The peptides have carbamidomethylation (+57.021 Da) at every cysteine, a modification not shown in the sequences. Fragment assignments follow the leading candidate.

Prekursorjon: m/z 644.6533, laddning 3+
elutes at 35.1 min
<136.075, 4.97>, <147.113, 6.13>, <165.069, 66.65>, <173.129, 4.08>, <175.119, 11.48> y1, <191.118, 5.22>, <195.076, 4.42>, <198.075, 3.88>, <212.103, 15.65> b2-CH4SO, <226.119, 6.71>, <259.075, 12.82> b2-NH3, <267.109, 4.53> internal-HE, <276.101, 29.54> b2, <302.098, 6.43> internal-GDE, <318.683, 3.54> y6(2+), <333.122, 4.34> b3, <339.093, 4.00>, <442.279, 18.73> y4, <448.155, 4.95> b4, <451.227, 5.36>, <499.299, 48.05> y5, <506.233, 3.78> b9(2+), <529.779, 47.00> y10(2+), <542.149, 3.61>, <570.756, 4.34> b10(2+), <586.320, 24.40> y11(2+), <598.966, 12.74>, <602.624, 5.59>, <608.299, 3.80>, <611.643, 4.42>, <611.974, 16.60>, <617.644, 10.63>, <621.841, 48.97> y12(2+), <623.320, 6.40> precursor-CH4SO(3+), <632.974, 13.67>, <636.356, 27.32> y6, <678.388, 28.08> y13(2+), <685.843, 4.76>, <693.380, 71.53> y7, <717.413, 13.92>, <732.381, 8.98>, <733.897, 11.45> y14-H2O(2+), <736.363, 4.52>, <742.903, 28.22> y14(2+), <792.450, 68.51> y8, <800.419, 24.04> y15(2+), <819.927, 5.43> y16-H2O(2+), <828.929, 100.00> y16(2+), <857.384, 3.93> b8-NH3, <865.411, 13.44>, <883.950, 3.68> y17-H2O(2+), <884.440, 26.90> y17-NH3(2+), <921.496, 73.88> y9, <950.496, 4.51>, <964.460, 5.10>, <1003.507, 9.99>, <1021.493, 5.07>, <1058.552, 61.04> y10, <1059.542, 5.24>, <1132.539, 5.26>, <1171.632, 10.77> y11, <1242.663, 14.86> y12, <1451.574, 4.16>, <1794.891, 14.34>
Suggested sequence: M[Oxidation]QGDEIALHEVGHGPLGR - very strong, 99%
Modified residues: oxidation on M1 | Molecular formula: C81H130N26O27S | Explained intensity: 75% | Bond coverage: 14 of 17 | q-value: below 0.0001 | Protein match: Alkaline phosphatase (SMACR_01952, A0A8S8ZLL2) | Species: Sordaria macrospora

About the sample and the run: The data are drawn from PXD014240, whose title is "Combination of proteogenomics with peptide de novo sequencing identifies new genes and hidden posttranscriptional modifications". The sample under study is from Sordaria macrospora. Sample details: strain: R19027 (wild type); genotype: wild type; genome: PRJNA391581; material: mycelium; time: 7 days; medium: BMM liquid medium; method: trypsin digestion, pH 8. The peptides come from proteins digested with trypsin.